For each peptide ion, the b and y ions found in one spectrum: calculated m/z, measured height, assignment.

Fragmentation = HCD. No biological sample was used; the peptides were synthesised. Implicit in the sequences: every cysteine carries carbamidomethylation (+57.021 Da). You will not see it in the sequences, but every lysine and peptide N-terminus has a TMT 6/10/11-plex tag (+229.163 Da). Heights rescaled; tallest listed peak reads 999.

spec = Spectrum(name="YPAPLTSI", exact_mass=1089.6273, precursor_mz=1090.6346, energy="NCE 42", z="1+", mzs=[132.102, 219.134, 320.182, 393.234, 490.286, 530.318, 561.323, 658.376, 771.460], intensities=[20, 100, 50, 999, 300, 50, 210, 10, 20], ann=["y1", "y2", "y3", "b1", "b2", "y5", "b3", "b4", "b5"])

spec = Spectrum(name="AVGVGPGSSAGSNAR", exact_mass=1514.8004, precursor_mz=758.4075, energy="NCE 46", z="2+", mzs=[175.119, 246.156, 301.207, 360.199, 400.276, 447.231, 457.297, 504.252, 556.366, 575.290, 613.387, 662.322, 749.354, 767.461, 806.375, 854.493, 903.428, 941.525, 960.449, 1059.518, 1116.539, 1215.608], intensities=[490, 90, 999, 50, 380, 40, 739, 80, 310, 70, 410, 60, 30, 60, 50, 40, 80, 30, 130, 30, 70, 50], ann=["y1", "y2", "b1", "y3", "b2", "y4", "b3", "y5", "b4", "y6", "b5", "y7", "y8", "b7", "y9", "b8", "y10", "b9", "y11", "y12", "y13", "y14"])

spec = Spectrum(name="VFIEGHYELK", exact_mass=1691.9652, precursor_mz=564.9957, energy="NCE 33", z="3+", mzs=[329.239, 376.276, 391.237, 456.761, 459.766, 476.307, 488.277, 489.360, 538.292, 552.798, 589.391, 602.814, 609.340, 618.402, 659.356, 682.874, 718.434, 775.455, 781.466, 912.514, 918.525, 975.546], intensities=[100, 430, 10, 999, 180, 170, 180, 629, 250, 30, 160, 450, 20, 869, 70, 50, 320, 859, 749, 90, 10, 20], ann=["b1", "y1", "y4++", "b6++", "y5++", "b2", "y6++", "y2", "b7++", "y7++", "b3", "b8++", "y8++", "y3", "b9++", "y9++", "b4", "b5", "y4", "b6", "y5", "y6"])

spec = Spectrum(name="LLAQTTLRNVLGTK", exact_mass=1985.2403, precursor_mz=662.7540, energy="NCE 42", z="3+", mzs=[343.254, 376.276, 456.338, 477.323, 508.824, 527.375, 534.345, 563.861, 615.890, 620.882, 647.429, 655.434, 666.414, 670.417, 726.959, 730.443, 746.497, 755.469, 756.482, 765.962, 805.993, 822.504, 857.529, 860.540, 970.613], intensities=[999, 450, 539, 200, 40, 400, 779, 160, 40, 90, 509, 320, 50, 70, 40, 60, 120, 50, 180, 150, 30, 240, 160, 150, 60], ann=["b1", "y1", "b2", "y2", "y7++", "b3", "y3", "b8++", "y9++", "b9++", "y4", "b4", "y10++", "b10++", "b11++", "y11++", "y5", "b12++", "b5", "y12++", "b13++", "y13++", "b6", "y6", "b7"])

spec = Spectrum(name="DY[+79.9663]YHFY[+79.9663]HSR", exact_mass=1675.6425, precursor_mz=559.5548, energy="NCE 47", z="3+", mzs=[175.119, 200.109, 262.151, 321.623, 345.197, 395.158, 399.210, 444.678, 463.687, 518.212, 588.227, 642.240, 751.290, 789.308, 888.349, 926.367], intensities=[509, 40, 280, 30, 999, 30, 240, 140, 50, 10, 629, 200, 250, 230, 40, 30], ann=["y1", "y3++", "y2", "y4++", "b1", "y5++", "y3", "b4++", "y6++", "b5++", "b2", "y4", "b3", "y5", "b4", "y6"])

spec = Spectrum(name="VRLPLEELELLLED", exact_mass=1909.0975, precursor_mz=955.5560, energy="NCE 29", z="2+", mzs=[263.087, 376.171, 489.255, 533.827, 590.369, 602.340, 654.890, 711.432, 767.974, 824.516, 889.037, 937.603, 1066.646, 1179.730, 1308.772, 1421.857, 1534.941, 1648.025], intensities=[10, 40, 20, 10, 30, 30, 310, 739, 999, 450, 490, 20, 10, 10, 60, 90, 70, 10], ann=["y2", "y3", "y4", "b7++", "b8++", "y5", "b9++", "b10++", "b11++", "b12++", "b13++", "b6", "b7", "b8", "b9", "b10", "b11", "b12"])

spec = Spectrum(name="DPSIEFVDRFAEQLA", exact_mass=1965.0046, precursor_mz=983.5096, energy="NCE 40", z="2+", mzs=[203.139, 345.197, 442.250, 460.240, 529.282, 642.366, 644.840, 718.375, 753.893, 771.409, 818.414, 834.447, 882.444, 918.477, 949.474, 1017.545, 1048.542, 1132.572, 1195.611, 1324.653, 1437.737, 1524.769, 1621.822], intensities=[20, 999, 30, 20, 120, 100, 20, 20, 10, 210, 60, 220, 10, 110, 20, 30, 20, 50, 50, 20, 20, 10, 110], ann=["y2", "b1", "b2", "y4", "b3", "b4", "b9++", "b10++", "b11++", "b5", "b12++", "y7", "b13++", "b6", "y8", "b7", "y9", "b8", "y10", "y11", "y12", "y13", "y14"])